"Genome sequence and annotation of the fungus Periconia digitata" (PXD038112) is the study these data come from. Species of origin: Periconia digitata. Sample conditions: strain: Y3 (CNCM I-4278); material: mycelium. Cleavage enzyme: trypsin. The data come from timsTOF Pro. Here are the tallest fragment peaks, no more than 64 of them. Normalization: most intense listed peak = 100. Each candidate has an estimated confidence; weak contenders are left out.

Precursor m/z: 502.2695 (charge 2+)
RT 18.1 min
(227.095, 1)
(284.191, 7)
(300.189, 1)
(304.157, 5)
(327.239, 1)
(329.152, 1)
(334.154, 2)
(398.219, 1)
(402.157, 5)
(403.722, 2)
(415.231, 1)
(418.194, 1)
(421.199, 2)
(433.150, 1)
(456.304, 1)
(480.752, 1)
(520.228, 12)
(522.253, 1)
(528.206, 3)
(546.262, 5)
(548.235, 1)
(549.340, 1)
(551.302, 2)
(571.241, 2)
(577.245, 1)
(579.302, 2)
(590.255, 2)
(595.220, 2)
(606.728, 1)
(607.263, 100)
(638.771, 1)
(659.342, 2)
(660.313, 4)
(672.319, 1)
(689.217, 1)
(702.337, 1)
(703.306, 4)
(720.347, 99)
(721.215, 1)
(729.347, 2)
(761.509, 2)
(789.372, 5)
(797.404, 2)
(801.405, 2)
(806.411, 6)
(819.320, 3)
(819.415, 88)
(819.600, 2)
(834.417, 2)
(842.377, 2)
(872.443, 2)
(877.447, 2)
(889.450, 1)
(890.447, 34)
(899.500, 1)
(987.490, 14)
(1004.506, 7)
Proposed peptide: LAVLSTDER 0.99
Modified residues: none; Molecular formula: C42H74N12O16; Calculated monoisotopic mass: 1002.5346 Da; Matched intensity: 78%; Backbone bonds with an ion: 6 of 8; Protein's organism: Periconia digitata; Neutral mass: 1002.524 Da
Matched peaks:
(227.095, 1) (?)
(284.191, 7) (b3)
(300.189, 1) (internal VLS)
(304.157, 5) (y2)
(327.239, 1) (?)
(329.152, 1) (?)
(334.154, 2) (?)
(398.219, 1) (?)
(402.157, 5) (y3-17)
(403.722, 2) (?)
(415.231, 1) (?)
(418.194, 1) (?)
(421.199, 2) (?)
(433.150, 1) (internal STDE)
(456.304, 1) (?)
(480.752, 1) (?)
(520.228, 12) (y4)
(522.253, 1) (?)
(528.206, 3) (?)
(546.262, 5) (?)
(548.235, 1) (?)
(549.340, 1) (?)
(551.302, 2) (?)
(571.241, 2) (?)
(577.245, 1) (?)
(579.302, 2) (?)
(590.255, 2) (?)
(595.220, 2) (?)
(606.728, 1) (?)
(607.263, 100) (y5)
(638.771, 1) (?)
(659.342, 2) (?)
(660.313, 4) (?)
(672.319, 1) (?)
(689.217, 1) (?)
(702.337, 1) (y6-18)
(703.306, 4) (y6-17)
(720.347, 99) (y6)
(721.215, 1) (?)
(729.347, 2) (?)
(761.509, 2) (?)
(789.372, 5) (?)
(797.404, 2) (?)
(801.405, 2) (y7-18)
(806.411, 6) (?)
(819.320, 3) (?)
(819.415, 88) (y7)
(819.600, 2) (?)
(834.417, 2) (?)
(842.377, 2) (?)
(872.443, 2) (y8-18)
(877.447, 2) (?)
(889.450, 1) (?)
(890.447, 34) (y8)
(899.500, 1) (?)
(987.490, 14) (?)
(1004.506, 7) (?)